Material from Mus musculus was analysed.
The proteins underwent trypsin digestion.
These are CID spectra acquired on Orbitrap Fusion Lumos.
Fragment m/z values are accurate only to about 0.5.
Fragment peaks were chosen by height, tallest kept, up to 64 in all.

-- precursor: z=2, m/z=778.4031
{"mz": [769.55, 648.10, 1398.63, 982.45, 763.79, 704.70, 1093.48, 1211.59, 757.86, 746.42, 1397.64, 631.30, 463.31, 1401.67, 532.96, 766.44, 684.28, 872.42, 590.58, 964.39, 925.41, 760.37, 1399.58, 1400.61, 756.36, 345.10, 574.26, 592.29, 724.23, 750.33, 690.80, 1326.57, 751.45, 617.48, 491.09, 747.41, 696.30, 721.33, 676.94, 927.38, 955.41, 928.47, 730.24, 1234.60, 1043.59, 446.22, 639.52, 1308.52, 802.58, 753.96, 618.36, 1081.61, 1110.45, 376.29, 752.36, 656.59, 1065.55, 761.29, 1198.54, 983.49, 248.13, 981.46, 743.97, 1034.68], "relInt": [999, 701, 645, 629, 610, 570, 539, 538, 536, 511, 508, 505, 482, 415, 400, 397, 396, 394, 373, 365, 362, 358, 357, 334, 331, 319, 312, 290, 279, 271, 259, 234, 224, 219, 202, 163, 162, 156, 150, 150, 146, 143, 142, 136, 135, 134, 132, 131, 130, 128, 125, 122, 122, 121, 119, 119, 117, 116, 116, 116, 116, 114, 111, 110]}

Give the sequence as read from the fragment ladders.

Precursor: m/z 778.4031; charge: 2+; neutral mass: 1554.792 Da.

In the y series, reading runs from the C-terminus and begins at water plus a proton (19.018):
y1 376.29: +357.27 = K(+229.16)
y2 463.31: +87.02 = S
y3 592.29: +128.98 = E
y4 721.33: +129.04 = E
y6 925.41: +204.08 = a gap (could be F + G, or G + M(+15.99), in either order)
y7 982.45: +57.04 = G
y8 1110.45: +128.00 = Q
y9 1211.59: +101.14 = T
MH+ minus the last y ion: 344.21 = D with the terminal +229.16

From a start of one proton (1.007), the b ions read from the N-terminal end:
b1 345.10: +344.09 = D with the terminal +229.16
b2 446.22: +101.12 = T
b3 574.26: +128.04 = Q
b4 631.30: +57.04 = G
b ion 964.39: +333.09 = a gap (could be F + W, or M(+15.99) + W, in either order)
b ion 1093.48: +129.09 = E
Whole peptide (MH+, less water) minus the last b ion: 444.31 = a gap (could be K(+229.16) + S, in either order)

These singly charged ions give only part of the sequence: (tmt)-DTQG<gap 204.08>EESK(tmt).

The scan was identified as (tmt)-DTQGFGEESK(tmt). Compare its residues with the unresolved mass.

204.08: FG, 204.090 by calculation
Whole peptide: calculated 1554.793 Da, measured 1554.792.

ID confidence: 99%
Annotated peaks: 345.10 [b1]; 376.29 [y1]; 446.22 [b2]; 463.31 [y2]; 574.26 [b3]; 592.29 [y3]; 631.30 [b4]; 721.33 [y4]; 760.37 [b5-H2O]; 761.29 [b5-H2O 13C]; 769.55 [precursor-H2O^2+]; 925.41 [y6]; 964.39 [b7]; 982.45 [y7]; 983.49 [y7 13C]; 1093.48 [b8]; 1110.45 [y8]; 1211.59 [y9]